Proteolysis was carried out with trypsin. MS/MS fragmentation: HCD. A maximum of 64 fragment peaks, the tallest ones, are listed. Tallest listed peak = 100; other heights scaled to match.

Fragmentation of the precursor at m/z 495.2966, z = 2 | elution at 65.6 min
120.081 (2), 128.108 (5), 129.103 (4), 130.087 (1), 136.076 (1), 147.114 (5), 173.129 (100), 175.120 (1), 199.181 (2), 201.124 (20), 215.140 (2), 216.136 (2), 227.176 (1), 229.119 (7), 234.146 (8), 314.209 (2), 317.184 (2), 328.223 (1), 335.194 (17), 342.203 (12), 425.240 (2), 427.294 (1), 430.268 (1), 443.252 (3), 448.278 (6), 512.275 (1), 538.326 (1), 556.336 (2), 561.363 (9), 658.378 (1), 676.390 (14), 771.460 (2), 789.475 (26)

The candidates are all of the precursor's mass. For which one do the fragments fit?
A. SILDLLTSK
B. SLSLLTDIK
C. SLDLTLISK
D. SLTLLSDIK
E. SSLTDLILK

Option A, SILDLLTSK.

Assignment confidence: almost certain, 99%
Explained peaks: y1-H2O (129.103), y1-NH3 (130.087), y1 (147.114), a2 (173.129), internal IL-CO (199.181), b2 (201.124), internal LT (215.140), y2-H2O (216.136), internal IL (227.176), internal LD (229.119), y2 (234.146), b3 (314.209), y3-H2O (317.184), internal LLT (328.223), y3 (335.194), internal ILD (342.203), y4-H2O (430.268), internal DLLT (443.252), y4 (448.278), y5 (561.363), y6-H2O (658.378), y6 (676.390), y7-H2O (771.460), y7 (789.475)